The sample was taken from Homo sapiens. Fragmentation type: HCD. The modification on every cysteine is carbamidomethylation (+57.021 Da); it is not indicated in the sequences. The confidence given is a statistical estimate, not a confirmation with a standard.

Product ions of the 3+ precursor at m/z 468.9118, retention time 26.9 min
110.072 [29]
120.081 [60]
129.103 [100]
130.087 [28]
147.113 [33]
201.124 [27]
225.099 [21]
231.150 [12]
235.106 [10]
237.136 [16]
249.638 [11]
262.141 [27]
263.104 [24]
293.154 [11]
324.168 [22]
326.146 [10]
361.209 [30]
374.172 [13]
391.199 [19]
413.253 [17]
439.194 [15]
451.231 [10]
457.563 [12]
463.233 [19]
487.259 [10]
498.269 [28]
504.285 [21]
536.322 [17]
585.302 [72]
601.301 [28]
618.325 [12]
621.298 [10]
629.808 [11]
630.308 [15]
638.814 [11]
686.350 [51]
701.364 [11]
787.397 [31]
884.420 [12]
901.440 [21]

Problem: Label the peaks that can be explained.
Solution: 147.113 (y1 +K), 262.141 (y2 +D), 361.209 (y3 +V), 498.269 (y4 +H), 249.638 (y4²⁺), 585.302 (y5 +S), 293.154 (y5²⁺), 686.350 (y6 +T), 787.397 (y7 +T), 901.440 (y8 +N), 638.814 (y11²⁺ +FDL), 391.199 (b3 +KFD), 504.285 (b4 +L), 618.325 (b5 +N), 629.808 (b11²⁺), 129.103 (y1-H2O), 130.087 (y1-NH3), 884.420 (y8-NH3), 374.172 (b3-NH3), 487.259 (b4-NH3), 601.301 (b5-NH3), 701.364 (b6-H2O), 621.298 (b11-NH3²⁺), 463.233 (p-NH3³⁺), 225.099 (int(SH)), 235.106 (int(FD-CO)), 237.136 (int(HV)), 263.104 (int(FD)), 324.168 (int(SHV)), 326.146 (int(TSH)), 439.194 (int(SHVD)), 110.072 (immonium H), 120.081 (immonium F), 630.308 (b11²⁺ iso1)

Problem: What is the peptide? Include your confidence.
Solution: {"KFDLNTTSHVDK": 0.99}

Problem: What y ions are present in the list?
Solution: y1, y2, y3, y4, y5, y6, y7, y8 and y11.